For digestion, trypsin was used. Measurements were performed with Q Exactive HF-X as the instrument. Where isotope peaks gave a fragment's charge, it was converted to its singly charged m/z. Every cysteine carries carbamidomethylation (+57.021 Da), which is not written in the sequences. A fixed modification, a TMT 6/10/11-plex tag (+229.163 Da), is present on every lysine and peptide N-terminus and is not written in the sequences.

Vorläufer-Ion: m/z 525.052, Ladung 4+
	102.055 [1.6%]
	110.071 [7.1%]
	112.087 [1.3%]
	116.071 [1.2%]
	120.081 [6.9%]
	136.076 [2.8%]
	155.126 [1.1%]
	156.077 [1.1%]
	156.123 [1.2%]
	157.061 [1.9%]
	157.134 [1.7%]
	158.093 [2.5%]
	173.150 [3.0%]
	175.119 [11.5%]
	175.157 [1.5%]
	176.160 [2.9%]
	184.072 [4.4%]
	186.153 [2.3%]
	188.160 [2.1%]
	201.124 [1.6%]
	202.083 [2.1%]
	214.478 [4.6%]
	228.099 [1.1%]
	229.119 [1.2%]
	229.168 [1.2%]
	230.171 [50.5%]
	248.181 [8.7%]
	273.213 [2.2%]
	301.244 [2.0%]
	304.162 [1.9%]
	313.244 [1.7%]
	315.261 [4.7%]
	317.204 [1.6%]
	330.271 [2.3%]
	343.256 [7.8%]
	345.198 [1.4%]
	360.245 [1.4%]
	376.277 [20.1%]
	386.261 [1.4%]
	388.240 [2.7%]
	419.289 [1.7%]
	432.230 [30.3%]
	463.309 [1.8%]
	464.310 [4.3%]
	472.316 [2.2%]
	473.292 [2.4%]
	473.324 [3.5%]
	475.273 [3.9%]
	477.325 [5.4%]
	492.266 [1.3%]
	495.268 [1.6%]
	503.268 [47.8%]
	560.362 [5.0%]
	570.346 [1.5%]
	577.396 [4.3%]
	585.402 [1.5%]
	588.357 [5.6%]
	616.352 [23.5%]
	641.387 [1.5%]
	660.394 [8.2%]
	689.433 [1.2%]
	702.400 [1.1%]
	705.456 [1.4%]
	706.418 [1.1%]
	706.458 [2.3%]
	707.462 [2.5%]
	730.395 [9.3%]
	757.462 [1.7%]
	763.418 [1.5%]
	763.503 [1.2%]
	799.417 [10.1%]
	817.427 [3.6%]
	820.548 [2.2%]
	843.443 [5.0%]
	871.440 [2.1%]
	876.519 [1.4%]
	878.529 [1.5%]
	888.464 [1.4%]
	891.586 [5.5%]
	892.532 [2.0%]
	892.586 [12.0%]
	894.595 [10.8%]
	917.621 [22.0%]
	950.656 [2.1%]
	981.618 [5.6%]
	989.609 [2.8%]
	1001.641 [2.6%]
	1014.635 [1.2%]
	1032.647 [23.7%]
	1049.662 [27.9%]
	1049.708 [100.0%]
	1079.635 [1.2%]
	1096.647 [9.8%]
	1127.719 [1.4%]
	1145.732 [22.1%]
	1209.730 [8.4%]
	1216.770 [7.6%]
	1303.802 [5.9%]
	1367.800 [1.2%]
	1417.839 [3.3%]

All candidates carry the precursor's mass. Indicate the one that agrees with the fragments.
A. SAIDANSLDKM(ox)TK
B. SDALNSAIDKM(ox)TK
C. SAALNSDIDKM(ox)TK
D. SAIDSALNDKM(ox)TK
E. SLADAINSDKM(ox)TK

Result: B, SDALNSAIDKM(ox)TK. In terms of matched b and y ions, the counts are 9 for A, 13 for B, 9 for C, 7 for D and 6 for E.

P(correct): 99%
Fragment ions: 230.171 cleaved tag, 503.268 b_3, 432.230 b_2, 1032.647 y_5-CH4SO, 616.352 b_4, 1145.732 y_6-CH4SO, 917.621 y_4-CH4SO, 376.277 y_1, 799.417 b_6-H2O, 1096.647 y_5, 730.395 b_5, 1209.730 y_6, 1216.770 y_7-CH4SO, 1303.802 y_8-CH4SO, 981.618 y_4, 588.357 a_4, 477.325 y_2, 560.362 y_3-CH4SO, 475.273 a_3, 817.427 b_6, 1417.839 y_9-CH4SO, 871.440 b_7-NH3, 317.204 b_1, 888.464 b_7, 1367.800 y_8, 702.400 a_5